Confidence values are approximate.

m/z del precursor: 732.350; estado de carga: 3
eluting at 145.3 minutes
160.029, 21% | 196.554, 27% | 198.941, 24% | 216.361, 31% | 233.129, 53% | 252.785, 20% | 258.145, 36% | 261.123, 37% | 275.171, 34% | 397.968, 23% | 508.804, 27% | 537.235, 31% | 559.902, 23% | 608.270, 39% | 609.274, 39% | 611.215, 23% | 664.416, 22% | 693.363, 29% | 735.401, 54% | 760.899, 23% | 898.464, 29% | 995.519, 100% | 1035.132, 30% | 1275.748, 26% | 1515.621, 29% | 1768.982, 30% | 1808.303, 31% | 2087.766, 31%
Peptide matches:
- MSNYDTDLFIPYFEAIQK [highly likely, 90%]
PTMs: none; Formula: C102H147N21O31S; Theoretical neutral mass: 2194.0293 Da; Matched intensity: 38%; Cleavages seen: 5 of 17; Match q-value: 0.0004; Protein match: Alanine--tRNA ligase (AARS, A0A671VHR4); Protein positions: 263-280; Species: Sparus aurata; Order taken from the database: M1-D5, T6-I10, F13-I16, Q17-K18
Peak annotations: y2-NH3 (258.15); y2 (275.17); int. PYFE (537.24); int. PYFEA (608.27); b5 (611.22); y6 (735.40); y7 (898.46); y8 (995.52)

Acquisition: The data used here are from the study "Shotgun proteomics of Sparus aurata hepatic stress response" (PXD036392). The sample comes from Sparus aurata. Proteolytic enzyme: trypsin. Spectra from Q Exactive.